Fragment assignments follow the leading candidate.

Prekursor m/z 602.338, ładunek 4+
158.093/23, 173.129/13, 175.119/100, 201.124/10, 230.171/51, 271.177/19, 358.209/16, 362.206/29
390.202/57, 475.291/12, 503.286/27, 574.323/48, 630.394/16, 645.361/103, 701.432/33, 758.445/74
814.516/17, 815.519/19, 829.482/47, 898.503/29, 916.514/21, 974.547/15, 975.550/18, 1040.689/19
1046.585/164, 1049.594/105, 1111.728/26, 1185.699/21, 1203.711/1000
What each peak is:
| m/z | ion |
|---|---|
| 175.119 | y1 +R |
| 1040.689 | b6 |
| 1111.728 | b7 +A |
| 158.093 | y1-NH3 |
| 230.171 | whole tag |
Top candidate: (+229.16)-K(+229.16)VPGVTAIELDEDTGTFR, uncertain, 60%
Neutral mass: 2405.323 Da

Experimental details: Taxon: Homo sapiens. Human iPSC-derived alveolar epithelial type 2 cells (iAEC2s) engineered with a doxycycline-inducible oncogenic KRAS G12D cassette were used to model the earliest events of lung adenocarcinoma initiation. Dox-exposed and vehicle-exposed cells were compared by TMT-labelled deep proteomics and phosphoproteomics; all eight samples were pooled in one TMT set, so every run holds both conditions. Sample conditions: strain: iPSC line with NKX2-1 GFP and SFTPC tdTomato reporters; material: iPSC-derived alveolar epithelial type 2 cells; genotype: doxycycline-inducible KRAS G12D in AAVS1; extract: whole proteome; tmt mix: doxycycline vs vehicle. Protease used: trypsin. Instrument used: Q Exactive HF-X. The software merged each recognised isotope cluster into one peak at charge 1.